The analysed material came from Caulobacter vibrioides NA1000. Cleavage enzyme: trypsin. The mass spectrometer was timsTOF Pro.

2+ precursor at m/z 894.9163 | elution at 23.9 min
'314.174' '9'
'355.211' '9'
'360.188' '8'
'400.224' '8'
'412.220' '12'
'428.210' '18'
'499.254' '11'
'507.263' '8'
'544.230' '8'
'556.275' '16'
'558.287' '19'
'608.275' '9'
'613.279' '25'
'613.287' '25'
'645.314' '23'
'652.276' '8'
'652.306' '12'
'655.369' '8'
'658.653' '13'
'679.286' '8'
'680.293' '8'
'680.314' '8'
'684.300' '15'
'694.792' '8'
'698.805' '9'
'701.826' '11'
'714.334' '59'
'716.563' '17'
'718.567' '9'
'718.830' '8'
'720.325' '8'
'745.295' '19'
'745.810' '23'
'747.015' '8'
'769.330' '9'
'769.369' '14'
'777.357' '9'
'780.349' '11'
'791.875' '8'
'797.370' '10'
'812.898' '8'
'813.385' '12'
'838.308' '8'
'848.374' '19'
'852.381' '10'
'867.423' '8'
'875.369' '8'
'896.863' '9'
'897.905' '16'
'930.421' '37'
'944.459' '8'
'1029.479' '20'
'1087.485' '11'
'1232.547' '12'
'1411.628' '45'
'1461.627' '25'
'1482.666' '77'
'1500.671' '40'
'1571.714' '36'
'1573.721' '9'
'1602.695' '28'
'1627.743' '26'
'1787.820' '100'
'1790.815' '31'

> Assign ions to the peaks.
360.188 → y(5)
558.287 → y(7)
645.314 → y(8)
314.174 → b(3)
428.210 → b(4)
556.275 → b(5)
613.287 → b(6)
714.334 → b(7)
930.421 → b(9)
1029.479 → b(10)
1500.671 → b(15)
1571.714 → b(16)
797.370 → b(8)-H2O
1411.628 → b(14)-H2O
1482.666 → b(15)-H2O
412.220 → PTAAA internal

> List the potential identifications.
VDVNQGTTDVDSPTAAAAG
How sure: 99%

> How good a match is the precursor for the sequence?
The m/z calculates to 894.9160, so the error is +0.4 ppm.

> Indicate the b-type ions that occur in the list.
b3, b4, b5, b6, b7, b9, b10, b15 and b16.